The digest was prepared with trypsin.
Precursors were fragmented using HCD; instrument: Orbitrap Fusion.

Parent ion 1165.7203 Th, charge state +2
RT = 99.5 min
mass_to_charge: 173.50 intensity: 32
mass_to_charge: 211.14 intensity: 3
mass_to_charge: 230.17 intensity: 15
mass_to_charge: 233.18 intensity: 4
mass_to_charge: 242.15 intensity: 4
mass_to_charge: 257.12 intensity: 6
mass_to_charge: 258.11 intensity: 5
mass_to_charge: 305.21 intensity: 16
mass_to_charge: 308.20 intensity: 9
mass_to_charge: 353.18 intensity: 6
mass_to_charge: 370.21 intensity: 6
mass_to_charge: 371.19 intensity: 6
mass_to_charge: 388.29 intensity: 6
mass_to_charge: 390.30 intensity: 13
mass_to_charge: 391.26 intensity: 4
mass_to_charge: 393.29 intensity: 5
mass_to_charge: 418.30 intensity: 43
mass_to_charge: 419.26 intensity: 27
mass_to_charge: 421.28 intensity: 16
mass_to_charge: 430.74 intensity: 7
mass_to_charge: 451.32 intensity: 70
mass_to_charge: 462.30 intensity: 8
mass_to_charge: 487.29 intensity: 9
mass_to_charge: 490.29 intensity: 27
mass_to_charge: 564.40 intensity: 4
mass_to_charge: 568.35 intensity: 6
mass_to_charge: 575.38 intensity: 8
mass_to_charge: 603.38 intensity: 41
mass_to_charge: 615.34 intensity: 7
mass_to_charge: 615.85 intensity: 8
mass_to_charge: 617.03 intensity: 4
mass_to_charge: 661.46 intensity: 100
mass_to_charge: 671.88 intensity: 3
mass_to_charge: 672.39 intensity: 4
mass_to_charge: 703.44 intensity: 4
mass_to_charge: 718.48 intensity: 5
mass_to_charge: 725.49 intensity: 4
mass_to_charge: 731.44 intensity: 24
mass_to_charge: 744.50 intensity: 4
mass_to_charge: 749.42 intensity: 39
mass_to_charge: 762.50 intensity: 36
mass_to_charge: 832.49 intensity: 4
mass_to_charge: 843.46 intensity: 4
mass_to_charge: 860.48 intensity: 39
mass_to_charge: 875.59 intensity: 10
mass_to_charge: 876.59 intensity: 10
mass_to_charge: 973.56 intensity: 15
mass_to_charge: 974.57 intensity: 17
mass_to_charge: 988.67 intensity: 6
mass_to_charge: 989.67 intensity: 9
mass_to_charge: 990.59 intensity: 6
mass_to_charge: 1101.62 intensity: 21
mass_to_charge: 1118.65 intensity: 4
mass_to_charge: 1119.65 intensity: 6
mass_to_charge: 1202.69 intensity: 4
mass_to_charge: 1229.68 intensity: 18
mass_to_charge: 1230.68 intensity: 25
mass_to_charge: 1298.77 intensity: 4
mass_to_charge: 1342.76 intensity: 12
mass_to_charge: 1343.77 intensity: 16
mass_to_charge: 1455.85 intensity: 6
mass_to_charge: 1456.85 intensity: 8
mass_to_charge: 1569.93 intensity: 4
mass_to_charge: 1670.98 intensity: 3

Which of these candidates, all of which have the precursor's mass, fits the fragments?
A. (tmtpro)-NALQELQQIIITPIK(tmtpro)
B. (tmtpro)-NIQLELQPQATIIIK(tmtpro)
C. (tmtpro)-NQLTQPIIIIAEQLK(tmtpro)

A fits best. b and y ions matched: 16 for A, 3 for B and 3 for C.

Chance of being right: 99%
Peaks accounted for: 451.32 [y1], 564.40 [y2], 661.46 [y3], 762.50 [y4], 875.59 [y5], 988.67 [y6], 419.26 [b1], 490.29 [b2], 603.38 [b3], 731.44 [b4], 860.48 [b5], 973.56 [b6], 1101.62 [b7], 1229.68 [b8], 1342.76 [b9], 1455.85 [b10], 744.50 [y4-H2O], 843.46 [b5-NH3], 391.26 [a1], 462.30 [a2], 575.38 [a3], 703.44 [a4], 832.49 [a5], 211.14 [PI internal], 242.15 [LQ internal], 257.12 [QQ internal], 258.11 [QE internal], 353.18 [LQE-H2O internal], 370.21 [LQQ internal], 371.19 [LQE internal], 305.21 [tag ion], 876.59 [y5 13C], 974.57 [b6 13C], 1230.68 [b8 13C], 1343.77 [b9 13C], 1456.85 [b10 13C]